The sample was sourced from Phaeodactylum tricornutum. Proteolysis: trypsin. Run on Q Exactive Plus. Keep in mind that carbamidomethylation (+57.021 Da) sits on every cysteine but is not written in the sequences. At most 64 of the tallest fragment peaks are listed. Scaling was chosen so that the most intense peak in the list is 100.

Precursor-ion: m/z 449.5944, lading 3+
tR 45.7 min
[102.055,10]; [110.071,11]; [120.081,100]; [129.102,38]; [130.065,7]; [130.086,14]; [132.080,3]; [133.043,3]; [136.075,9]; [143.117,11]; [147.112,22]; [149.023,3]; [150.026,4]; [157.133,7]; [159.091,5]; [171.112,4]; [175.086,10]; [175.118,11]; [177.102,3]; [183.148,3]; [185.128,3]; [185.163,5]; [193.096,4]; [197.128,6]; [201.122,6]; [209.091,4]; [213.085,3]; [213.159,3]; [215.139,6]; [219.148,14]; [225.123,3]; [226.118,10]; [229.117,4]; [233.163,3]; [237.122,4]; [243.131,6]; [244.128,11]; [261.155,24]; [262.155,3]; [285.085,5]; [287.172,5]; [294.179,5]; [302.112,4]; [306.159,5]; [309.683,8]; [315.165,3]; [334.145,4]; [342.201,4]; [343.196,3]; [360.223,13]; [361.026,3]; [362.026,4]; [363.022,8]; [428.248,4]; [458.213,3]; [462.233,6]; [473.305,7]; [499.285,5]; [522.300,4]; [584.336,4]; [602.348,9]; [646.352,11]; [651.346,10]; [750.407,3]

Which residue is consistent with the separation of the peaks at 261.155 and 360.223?
The step is 99.068; valine (V) has residue mass 99.068 and matches it.

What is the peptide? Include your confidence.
{"ALKDAFVEIVNK": "99%"}

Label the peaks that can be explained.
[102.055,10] immonium E; [110.071,11] unknown; [120.081,100] immonium F; [129.102,38] y1-H2O; [130.065,7] unknown; [130.086,14] y1-NH3; [132.080,3] unknown; [133.043,3] unknown; [136.075,9] unknown; [143.117,11] unknown; [147.112,22] y1; [149.023,3] unknown; [150.026,4] unknown; [157.133,7] a2; [159.091,5] unknown; [171.112,4] unknown; [175.086,10] unknown; [175.118,11] unknown; [177.102,3] unknown; [183.148,3] unknown; [185.128,3] b2; [185.163,5] IV-CO internal; [193.096,4] unknown; [197.128,6] unknown; [201.122,6] VE-CO internal; [209.091,4] unknown; [213.085,3] unknown; [213.159,3] IV internal; [215.139,6] EI-CO internal; [219.148,14] unknown; [225.123,3] EI-H2O internal; [226.118,10] unknown; [229.117,4] VE internal; [233.163,3] unknown; [237.122,4] unknown; [243.131,6] EI internal; [244.128,11] y2-NH3; [261.155,24] y2; [262.155,3] unknown; [285.085,5] unknown; [287.172,5] unknown; [294.179,5] unknown; [302.112,4] unknown; [306.159,5] unknown; [309.683,8] unknown; [315.165,3] b6-NH3 2+; [334.145,4] unknown; [342.201,4] VEI internal; [343.196,3] y3-NH3; [360.223,13] y3; [361.026,3] unknown; [362.026,4] unknown; [363.022,8] unknown; [428.248,4] b4; [458.213,3] unknown; [462.233,6] KDAF internal; [473.305,7] y4; [499.285,5] b5; [522.300,4] unknown; [584.336,4] y5-H2O; [602.348,9] y5; [646.352,11] b6; [651.346,10] unknown; [750.407,3] unknown

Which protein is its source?
CULlin protein 1 (CUL1_3, B7G601), residues 375 to 386.

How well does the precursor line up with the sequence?
theoretical_mz=449.5941; error=+0.6 ppm.

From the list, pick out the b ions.
b2, b4, b5 and b6.

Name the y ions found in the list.
y1, y2, y3, y4 and y5.